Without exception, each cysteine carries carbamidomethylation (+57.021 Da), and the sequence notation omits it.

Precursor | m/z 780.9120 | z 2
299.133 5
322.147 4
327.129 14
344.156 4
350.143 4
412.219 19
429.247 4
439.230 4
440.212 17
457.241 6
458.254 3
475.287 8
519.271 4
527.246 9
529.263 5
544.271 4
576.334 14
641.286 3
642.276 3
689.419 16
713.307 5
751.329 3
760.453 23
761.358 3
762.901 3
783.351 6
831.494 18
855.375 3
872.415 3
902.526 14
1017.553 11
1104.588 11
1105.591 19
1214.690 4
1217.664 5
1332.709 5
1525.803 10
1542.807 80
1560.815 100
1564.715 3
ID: QTGGLSDAAALTNTLK
Est. probability: 0.99
Chemical formula: C65H113N19O25 | Error: -3.9 ppm | Bond coverage: 9 of 15 | Protein: S-layer protein (rsaA, P35828) | Species: Caulobacter vibrioides | Observed mass: 1559.809 Da | Specificity: one end was not made by the enzyme
Annotated peaks: {"y4": 475.287, "y5": 576.334, "y6": 689.419, "y7": 760.453, "y8": 831.494, "y9": 902.526, "y10": 1017.553, "y11": 1104.588, "y12": 1217.664, "b4": 344.156, "b5": 457.241, "b6": 544.271, "b10": 872.415, "y4-NH3": 458.254, "b4-NH3": 327.129, "b5-H2O": 439.230, "b5-NH3": 440.212, "b6-NH3": 527.246, "b7-H2O": 641.286, "b7-NH3": 642.276, "b8-NH3": 713.307, "b9-H2O": 783.351, "b10-NH3": 855.375, "a5": 429.247, "p": 1560.815}

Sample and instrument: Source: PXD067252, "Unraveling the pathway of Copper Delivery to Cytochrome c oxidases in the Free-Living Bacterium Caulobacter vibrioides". The sample was sourced from Caulobacter vibrioides NA1000. Sample conditions: strain: NA1000; material: whole cells. The digest was prepared with trypsin. Instrument: timsTOF Pro.